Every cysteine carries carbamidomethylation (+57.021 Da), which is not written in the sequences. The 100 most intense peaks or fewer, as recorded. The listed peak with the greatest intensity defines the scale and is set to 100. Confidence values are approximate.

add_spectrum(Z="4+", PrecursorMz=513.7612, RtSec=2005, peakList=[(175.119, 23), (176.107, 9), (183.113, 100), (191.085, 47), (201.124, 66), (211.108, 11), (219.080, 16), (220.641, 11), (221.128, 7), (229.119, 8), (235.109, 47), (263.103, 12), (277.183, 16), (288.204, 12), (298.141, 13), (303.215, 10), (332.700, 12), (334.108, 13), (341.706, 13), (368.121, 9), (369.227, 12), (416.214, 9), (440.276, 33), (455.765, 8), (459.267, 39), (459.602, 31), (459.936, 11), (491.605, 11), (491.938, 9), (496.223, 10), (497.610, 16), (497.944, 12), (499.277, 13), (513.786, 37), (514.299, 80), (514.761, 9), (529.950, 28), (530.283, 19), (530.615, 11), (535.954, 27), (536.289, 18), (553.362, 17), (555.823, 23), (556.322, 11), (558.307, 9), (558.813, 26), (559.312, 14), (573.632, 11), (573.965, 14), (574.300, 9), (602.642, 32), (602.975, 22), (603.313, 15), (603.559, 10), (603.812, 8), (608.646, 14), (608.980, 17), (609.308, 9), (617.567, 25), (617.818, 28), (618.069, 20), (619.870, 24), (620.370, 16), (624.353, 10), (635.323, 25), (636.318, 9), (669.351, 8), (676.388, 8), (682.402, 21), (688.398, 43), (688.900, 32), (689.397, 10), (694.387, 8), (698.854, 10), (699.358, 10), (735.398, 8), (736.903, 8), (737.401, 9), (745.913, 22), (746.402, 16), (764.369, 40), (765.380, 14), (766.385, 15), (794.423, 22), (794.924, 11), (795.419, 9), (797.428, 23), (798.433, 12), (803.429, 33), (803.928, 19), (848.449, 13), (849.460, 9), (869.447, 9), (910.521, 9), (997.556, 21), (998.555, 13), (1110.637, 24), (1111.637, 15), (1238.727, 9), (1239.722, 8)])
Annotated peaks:
* 303.215 = y2
* 440.276 = y3
* 220.641 = y3++
* 553.362 = y4
* 277.183 = y4++
* 682.402 = y5
* 341.706 = y5++
* 797.428 = y6
* 910.521 = y7
* 455.765 = y7++
* 997.556 = y8
* 499.277 = y8++
* 1110.637 = y9
* 555.823 = y9++
* 1238.727 = y10
* 619.870 = y10++
* 688.398 = y11++
* 459.267 = y11+++
* 745.913 = y12++
* 497.610 = y12+++
* 803.429 = y13++
* 535.954 = y13+++
* 608.646 = y15+++
* 229.119 = b2
* 332.700 = y5-H2O++
* 736.903 = y12-H2O++
* 737.401 = y12-NH3++
* 794.423 = y13-H2O++
* 211.108 = b2-H2O
* 298.141 = b3-H2O
* 201.124 = a2
* 191.085 = SM-CO internal
* 219.080 = SM internal
* 334.108 = SMD internal
* 368.121 = DDH internal
* 459.602 = y11+++ M+1
* 459.936 = y11+++ M+2
* 497.944 = y12+++ M+1
* 536.289 = y13+++ M+1
* 556.322 = y9++ M+1
* 608.980 = y15+++ M+1
* 620.370 = y10++ M+1
* 688.900 = y11++ M+1
* 689.397 = y11++ M+2
* 794.924 = y13-H2O++ M+1
* 795.419 = y13-H2O++ M+2
* 798.433 = y6 M+1
* 803.928 = y13++ M+1
* 998.555 = y8 M+1
* 1111.637 = y9 M+1
* 1239.722 = y10 M+1
Interpretation: EVSMDDHKLSLDELHRK 99%
Modifications: none
Molecular formula: C86H142N26O30S
Monoisotopic mass: 2051.0106 Da
Precursor mass error: +2.5 ppm
Matched intensity: 51%
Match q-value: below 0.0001
Protein: Sodium/potassium-transporting ATPase subunit alpha-1 (Atp1a1, Q8VDN2)
Precursor neutral mass: 2051.016 Da
Residues the ladder does not order: E1-V2, S3-M4, R16-K17

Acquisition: Derived from Mus musculus. The sample: strain: C57; material: sensorimotor cortex homogenate; treatment: alpha-synuclein preformed fibrils; time: 3 months post-injection; extract: phosphopeptide enrichment (PolyMAC). The protease used was trypsin. Acquired on Orbitrap Fusion Lumos with HCD.